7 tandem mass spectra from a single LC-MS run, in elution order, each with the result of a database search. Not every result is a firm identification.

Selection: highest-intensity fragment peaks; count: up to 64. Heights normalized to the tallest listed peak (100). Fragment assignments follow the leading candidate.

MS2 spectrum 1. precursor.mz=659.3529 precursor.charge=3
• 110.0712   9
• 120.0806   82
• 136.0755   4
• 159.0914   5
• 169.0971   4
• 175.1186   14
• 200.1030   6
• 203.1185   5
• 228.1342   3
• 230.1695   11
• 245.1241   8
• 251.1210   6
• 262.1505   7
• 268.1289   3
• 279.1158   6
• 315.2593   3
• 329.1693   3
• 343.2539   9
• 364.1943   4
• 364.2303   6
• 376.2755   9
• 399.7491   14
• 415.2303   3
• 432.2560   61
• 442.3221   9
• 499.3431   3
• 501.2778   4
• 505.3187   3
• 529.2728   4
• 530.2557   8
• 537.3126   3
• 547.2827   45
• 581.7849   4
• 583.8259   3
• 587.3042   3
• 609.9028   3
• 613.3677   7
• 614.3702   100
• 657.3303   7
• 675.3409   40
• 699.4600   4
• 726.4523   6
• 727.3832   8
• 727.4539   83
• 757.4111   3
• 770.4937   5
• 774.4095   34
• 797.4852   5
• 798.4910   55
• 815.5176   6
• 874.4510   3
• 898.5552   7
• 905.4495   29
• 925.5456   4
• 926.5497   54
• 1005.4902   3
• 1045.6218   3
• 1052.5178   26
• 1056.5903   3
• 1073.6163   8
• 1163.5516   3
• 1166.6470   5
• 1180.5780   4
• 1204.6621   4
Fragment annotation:
- 614.37: b(4)+
- 727.45: b(5)+
- 120.08: imm. F
- 432.26: y(4)+
- 798.49: b(6)+
- 926.55: b(7)+
- 175.12: y(1)+
- 230.17: intact tag
- 343.25: b(1)+
- 442.32: b(2)+
- 1073.62: b(8)+
- 245.12: y(2)-NH3+
- 898.56: a(7)+
- 657.33: y(6)+
- 262.15: y(2)+
- 200.10: int AQ
- 770.49: a(6)+
- 529.27: y(5)-NH3+
- 699.46: a(5)+
- 499.34: b(3)+
- 315.26: a(1)+
- 329.17: y(6)++
- 415.23: y(4)-NH3+
- 1056.59: b(8)-NH3+
- 1045.62: a(8)+
Candidate peptides:
1. (+229.16)-IVGDLAQFM(+15.99)VQ(-17.03)NGLSR 40%
2. (+229.16)-IVGDLAQFM(+15.99)VQN(-17.03)GLSR 30%

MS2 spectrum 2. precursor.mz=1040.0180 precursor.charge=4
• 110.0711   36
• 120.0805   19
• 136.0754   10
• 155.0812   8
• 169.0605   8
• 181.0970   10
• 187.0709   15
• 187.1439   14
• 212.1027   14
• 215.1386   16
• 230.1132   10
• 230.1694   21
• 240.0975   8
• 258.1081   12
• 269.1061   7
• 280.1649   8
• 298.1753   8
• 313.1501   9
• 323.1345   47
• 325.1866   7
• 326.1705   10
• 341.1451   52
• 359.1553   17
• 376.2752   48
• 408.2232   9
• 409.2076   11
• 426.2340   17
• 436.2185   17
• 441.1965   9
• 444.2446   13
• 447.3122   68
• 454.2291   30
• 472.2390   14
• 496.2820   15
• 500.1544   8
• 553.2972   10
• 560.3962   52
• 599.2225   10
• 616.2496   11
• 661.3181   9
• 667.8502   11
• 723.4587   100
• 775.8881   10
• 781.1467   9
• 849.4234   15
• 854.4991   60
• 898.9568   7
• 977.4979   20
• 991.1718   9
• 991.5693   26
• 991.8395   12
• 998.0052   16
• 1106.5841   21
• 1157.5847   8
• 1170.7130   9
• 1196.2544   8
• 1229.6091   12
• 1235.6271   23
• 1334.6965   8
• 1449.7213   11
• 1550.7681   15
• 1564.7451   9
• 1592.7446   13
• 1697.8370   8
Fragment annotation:
- 723.46: y(4)+
- 447.31: y(2)+
- 854.50: y(5)+
- 560.40: y(3)+
- 341.15: b(4)-H2O+
- 376.28: y(1)+
- 110.07: imm. H
- 454.23: b(5)-H2O+
- 1235.63: y(8)+
- 1106.58: y(7)+
- 230.17: intact tag
- 120.08: imm. F
- 426.23: int QPTV
- 359.16: b(4)+
- 998.01: y(15)++
- 215.14: int TL
- 187.07: b(2)+
- 496.28: y(6)++
- 1550.77: y(11)+
- 849.42: y(12)++
- 187.14: int TL-CO
- 472.24: b(5)+
- 444.24: a(5)+
- 258.11: b(3)+
- 1449.72: y(10)+
- 667.85: y(9)++
- 775.89: y(11)++
- 553.30: b(6)-H2O+
- 136.08: imm. Y
- 230.11: a(3)+
- 991.17: y(23)+++
- 661.32: int PTVFTD
- 298.18: int PTV
- 1697.84: y(12)+
- 1334.70: y(9)+
- 155.08: int PG
- 280.16: int PTV-H2O
- 169.06: b(2)-H2O+
- 240.10: b(3)-H2O+
- 1196.25: y(29)+++
- 269.11: int HM
- 325.19: int QVP
- 898.96: y(13)++
Candidate peptides:
1. EGATLVC(+57.02)GGNQVPRPGFFFQPTVFTDVEDHMYIAK(+229.16) 99%
Matched intensity: 76%
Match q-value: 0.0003

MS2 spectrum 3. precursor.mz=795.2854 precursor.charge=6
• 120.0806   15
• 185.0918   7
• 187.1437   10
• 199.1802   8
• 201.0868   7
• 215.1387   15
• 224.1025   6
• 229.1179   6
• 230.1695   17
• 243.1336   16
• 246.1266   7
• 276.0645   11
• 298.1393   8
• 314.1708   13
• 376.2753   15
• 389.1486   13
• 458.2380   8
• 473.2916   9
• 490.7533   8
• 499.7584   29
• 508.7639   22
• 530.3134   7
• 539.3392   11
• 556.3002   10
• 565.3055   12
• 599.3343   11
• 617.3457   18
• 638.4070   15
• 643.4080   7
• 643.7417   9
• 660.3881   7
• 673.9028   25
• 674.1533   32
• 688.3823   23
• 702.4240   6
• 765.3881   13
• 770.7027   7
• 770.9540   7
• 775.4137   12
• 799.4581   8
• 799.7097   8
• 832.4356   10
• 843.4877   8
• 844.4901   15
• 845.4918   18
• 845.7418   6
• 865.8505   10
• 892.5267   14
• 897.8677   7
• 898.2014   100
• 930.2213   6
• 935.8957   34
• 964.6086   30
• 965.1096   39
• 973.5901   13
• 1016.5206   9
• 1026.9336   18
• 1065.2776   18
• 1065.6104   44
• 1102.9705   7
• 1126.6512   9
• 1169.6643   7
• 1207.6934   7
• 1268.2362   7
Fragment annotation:
- 898.20: y(19)+++
- 1065.61: y(23)+++ isotope
- 965.11: y(12)++ isotope
- 935.90: y(20)+++
- 964.61: y(12)++
- 688.38: b(5)+
- 508.76: b(9)-H2O++
- 617.35: b(4)+
- 1065.28: y(23)+++
- 1026.93: y(22)+++
- 230.17: intact tag
- 243.13: int LE
- 376.28: y(1)+
- 638.41: y(3)+
- 215.14: int TL
- 314.17: int LEA
- 973.59: y(21)+++
- 389.15: int LDC(+57.02)
- 775.41: b(6)+
- 565.31: b(10)-H2O++
- 599.33: b(4)-H2O+
- 539.34: y(2)+
- 276.06: int DC(+57.02)
- 865.85: y(18)+++
- 187.14: int TL-CO
- 832.44: b(7)+
- 473.29: b(2)+
- 1126.65: y(25)+++
- 643.74: y(12)+++ isotope
- 1016.52: b(9)-H2O+
- 458.24: b(8)-H2O++
- 660.39: a(5)+
- 201.09: int EA
- 1169.66: y(26)+++
- 1102.97: y(24)+++
- 530.31: b(3)+
- 643.41: y(12)+++
- 229.12: int LD
Candidate peptides:
1. K(+229.16)DGSASGTTLLEALDC(+57.02)ILPPTRPTDK(+229.16)PLRLPLQDVYK(+229.16) 75%
2. (+229.16)-KDGSASGTTLLEALDC(+57.02)ILPPTRPTDK(+229.16)PLRLPLQDVYK(+229.16) 25%

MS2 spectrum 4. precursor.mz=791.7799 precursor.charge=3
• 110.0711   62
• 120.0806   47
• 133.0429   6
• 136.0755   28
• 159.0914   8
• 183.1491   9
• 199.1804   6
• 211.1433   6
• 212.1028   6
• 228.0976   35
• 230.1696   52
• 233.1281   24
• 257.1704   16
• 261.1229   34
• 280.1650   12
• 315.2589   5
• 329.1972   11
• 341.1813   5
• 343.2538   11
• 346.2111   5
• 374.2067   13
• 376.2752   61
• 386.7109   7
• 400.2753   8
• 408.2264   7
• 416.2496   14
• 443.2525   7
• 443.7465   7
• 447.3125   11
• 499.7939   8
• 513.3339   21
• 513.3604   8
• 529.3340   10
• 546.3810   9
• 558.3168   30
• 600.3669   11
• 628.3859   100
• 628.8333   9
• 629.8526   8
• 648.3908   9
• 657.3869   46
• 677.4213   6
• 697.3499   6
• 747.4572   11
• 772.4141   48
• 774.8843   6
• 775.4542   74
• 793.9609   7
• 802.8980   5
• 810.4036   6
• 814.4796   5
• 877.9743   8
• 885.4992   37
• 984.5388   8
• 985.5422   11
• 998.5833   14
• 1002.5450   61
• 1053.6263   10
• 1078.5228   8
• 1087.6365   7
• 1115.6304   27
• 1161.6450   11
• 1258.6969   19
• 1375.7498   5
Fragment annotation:
- 628.39: b(4)+
- 775.45: b(5)+
- 110.07: imm. H
- 1002.55: b(7)+
- 376.28: y(1)+
- 230.17: intact tag
- 772.41: y(5)+
- 120.08: imm. F
- 657.39: y(4)+
- 885.50: y(6)+
- 228.10: int P(+15.99)N
- 261.12: int FP(+15.99)
- 136.08: imm. Y
- 1115.63: b(8)+
- 233.13: int FP(+15.99)-CO
- 513.33: y(2)+
- 1258.70: y(9)+
- 257.17: y(2)++
- 998.58: y(7)+
- 374.21: int LPY
- 747.46: a(5)+
- 600.37: y(3)+
- 1161.65: y(8)+
- 343.25: b(1)+
- 329.20: y(4)++
- 183.15: int LP-CO
- 499.79: y(7)++
- 984.54: b(7)-H2O+
- 400.28: b(2)+
- 629.85: y(9)++
- 513.36: b(3)+
- 1087.64: a(8)+
- 443.25: y(6)++
- 386.71: y(5)++
- 211.14: int LP
- 1375.75: b(10)+
- 315.26: a(1)+
- 341.18: int P(+15.99)NL
Candidate peptides:
1. (+229.16)-LGLDFP(+15.99)NLPYLIDGSHK(+229.16) 75%

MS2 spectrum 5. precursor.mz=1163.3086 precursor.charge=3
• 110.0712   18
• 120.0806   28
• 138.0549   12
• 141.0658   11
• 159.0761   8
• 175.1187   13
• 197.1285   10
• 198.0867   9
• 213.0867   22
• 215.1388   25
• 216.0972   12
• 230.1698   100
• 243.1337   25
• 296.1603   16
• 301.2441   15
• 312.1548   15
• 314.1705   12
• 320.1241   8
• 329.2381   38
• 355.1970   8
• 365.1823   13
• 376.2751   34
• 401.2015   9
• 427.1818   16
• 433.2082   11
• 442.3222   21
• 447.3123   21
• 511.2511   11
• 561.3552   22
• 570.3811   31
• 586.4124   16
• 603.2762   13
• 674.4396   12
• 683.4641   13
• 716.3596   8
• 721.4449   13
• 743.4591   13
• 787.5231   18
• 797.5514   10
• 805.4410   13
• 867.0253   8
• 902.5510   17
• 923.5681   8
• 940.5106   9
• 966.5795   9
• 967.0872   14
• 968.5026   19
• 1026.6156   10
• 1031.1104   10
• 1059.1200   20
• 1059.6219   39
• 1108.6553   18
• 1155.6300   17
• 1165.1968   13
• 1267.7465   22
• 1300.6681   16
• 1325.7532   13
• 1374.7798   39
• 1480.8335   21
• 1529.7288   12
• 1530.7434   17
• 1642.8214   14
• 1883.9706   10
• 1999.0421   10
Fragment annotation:
- 230.17: intact tag
- 1374.78: y(10)+
- 1059.62: y(16)++ isotope
- 376.28: y(1)+
- 120.08: imm. F
- 243.13: b(2)+
- 215.14: a(2)+
- 561.36: y(3)+
- 447.31: y(2)+
- 1059.12: y(16)++
- 1108.66: y(17)++
- 787.52: y(5)+
- 902.55: y(6)+
- 427.18: int PDVD
- 296.16: b(3)-H2O+
- 312.15: int PDV
- 967.09: y(13)++ isotope
- 1165.20: y(18)++
- 216.10: int GAS
- 674.44: y(4)+
- 314.17: b(3)+
- 433.21: int DGFL
- 511.25: b(5)-H2O+
- 401.20: b(4)+
- 966.58: y(13)++
- 198.09: int GAS-H2O
- 320.12: int DGF
Candidate peptides:
1. ELASQPDVDGFLVGGASLK(+229.16)PEFVDIINAK(+229.16) 99%
Matched intensity: 52%
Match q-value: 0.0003

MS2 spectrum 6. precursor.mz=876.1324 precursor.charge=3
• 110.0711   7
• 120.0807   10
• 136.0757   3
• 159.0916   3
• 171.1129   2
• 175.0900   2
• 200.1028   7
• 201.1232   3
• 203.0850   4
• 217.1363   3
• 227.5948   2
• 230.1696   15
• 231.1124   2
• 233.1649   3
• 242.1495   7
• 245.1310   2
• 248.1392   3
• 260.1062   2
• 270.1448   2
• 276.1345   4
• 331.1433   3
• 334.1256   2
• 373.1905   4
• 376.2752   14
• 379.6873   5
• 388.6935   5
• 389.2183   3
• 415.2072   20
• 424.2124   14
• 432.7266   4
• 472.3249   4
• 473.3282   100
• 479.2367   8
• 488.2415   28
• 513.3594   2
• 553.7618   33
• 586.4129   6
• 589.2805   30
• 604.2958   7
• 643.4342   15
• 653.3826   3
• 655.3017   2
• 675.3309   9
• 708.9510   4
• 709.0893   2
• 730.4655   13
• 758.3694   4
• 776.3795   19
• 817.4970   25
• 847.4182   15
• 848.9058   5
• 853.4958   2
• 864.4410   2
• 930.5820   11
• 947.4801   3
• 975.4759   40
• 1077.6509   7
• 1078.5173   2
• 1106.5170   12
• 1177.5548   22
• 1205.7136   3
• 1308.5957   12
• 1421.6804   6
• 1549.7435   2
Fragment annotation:
- 473.33: y(2)+
- 975.48: b(7)+
- 817.50: y(6)+
- 1177.55: b(9)+
- 776.38: b(5)+
- 847.42: b(6)+
- 230.17: intact tag
- 643.43: y(4)+
- 376.28: y(1)+
- 730.47: y(5)+
- 1308.60: b(10)+
- 1106.52: b(8)+
- 930.58: y(7)+
- 120.08: imm. F
- 675.33: b(4)+
- 604.30: b(3)+
- 242.15: int LQ
- 1077.65: y(8)+
- 200.10: int AQ
- 586.41: y(3)+
- 1421.68: b(11)+
- 203.09: int MA
- 758.37: b(5)-H2O+
- 276.13: int QF
- 373.19: int MLQ
- 331.14: int AQM
- 201.12: int IS
- 389.22: int LQF
- 248.14: int QF-CO
- 217.14: int ML-CO
- 1205.71: y(9)+
- 947.48: a(7)+
- 175.09: int MA-CO
- 260.11: int QM
- 245.13: int ML
- 1549.74: b(12)+
- 334.13: int MAM
- 1078.52: a(8)+
- 171.11: int GL
Candidate peptides:
1. (+229.16)-MQDATAQMAMLQFISSGLPK(+229.16) 99%
Matched intensity: 68%
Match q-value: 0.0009
Peptide ends: one end was not made by the enzyme

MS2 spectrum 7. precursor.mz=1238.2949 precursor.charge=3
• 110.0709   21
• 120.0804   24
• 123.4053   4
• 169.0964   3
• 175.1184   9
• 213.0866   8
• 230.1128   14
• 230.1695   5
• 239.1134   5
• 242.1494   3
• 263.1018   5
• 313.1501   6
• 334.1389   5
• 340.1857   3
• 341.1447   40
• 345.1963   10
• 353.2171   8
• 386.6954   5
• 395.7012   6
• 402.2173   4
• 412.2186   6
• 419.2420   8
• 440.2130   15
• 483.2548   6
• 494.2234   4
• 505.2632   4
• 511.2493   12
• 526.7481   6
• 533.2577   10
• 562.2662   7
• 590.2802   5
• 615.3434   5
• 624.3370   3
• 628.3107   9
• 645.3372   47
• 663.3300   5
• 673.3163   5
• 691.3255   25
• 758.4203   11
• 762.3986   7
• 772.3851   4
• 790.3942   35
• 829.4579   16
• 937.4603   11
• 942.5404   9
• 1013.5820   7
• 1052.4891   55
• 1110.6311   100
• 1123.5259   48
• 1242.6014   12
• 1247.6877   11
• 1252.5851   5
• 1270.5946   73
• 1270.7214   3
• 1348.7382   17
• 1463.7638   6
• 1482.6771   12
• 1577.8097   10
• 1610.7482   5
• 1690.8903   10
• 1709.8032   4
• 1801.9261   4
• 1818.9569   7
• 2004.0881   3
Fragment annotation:
- 1110.63: y(10)+
- 1270.59: b(10)+
- 1052.49: b(8)+
- 1123.53: b(9)+
- 645.34: y(5)+
- 341.14: int PDQ
- 790.39: b(6)+
- 691.33: b(5)+
- 120.08: imm. F
- 110.07: imm. H
- 1348.74: y(12)+
- 829.46: y(7)+
- 440.21: int PDQV
- 511.25: int PDQVA
- 1242.60: a(10)+
- 1482.68: b(12)+
- 758.42: y(6)+
- 937.46: b(7)+
- 1247.69: y(11)+
- 1690.89: y(15)+
- 1577.81: y(14)+
- 345.20: b(1)+
- 533.26: b(3)+
- 942.54: y(8)+
- 628.31: y(5)-NH3+
- 175.12: y(1)+
- 213.09: int PD
- 419.24: y(3)+
- 353.22: int PALA
- 1013.58: y(9)+
- 1818.96: y(16)+
- 762.40: a(6)+
- 1463.76: y(13)+
- 615.34: y(11)-H2O++
- 239.11: int TH
- 263.10: int FD
- 590.28: b(4)+
- 673.32: b(5)-H2O+
- 663.33: a(5)+
- 1252.59: b(10)-H2O+
- 230.17: intact tag
- 334.14: int FDA
- 772.39: b(6)-H2O+
- 1801.93: y(16)-NH3+
- 402.22: b(2)+
- 1709.80: b(14)+
- 505.26: a(3)+
- 169.10: int PA
- 624.34: int PDQVAI
- 340.19: int IPE
- 242.15: int IQ
Candidate peptides:
1. (+229.16)-DGMGTVFDAFPDQVAIQLNDTHPALAIPELMR as its M+1 isotope 99%
Matched intensity: 91%
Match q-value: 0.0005

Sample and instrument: Sample organism: Mus musculus. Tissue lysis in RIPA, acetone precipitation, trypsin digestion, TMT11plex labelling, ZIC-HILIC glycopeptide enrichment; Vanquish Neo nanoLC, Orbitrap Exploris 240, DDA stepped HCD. Conditions of this sample: strain: C57BL/6N; sex: male and female mixed in TMT set. The protease here was trypsin. Acquired on Orbitrap Exploris 240 with HCD.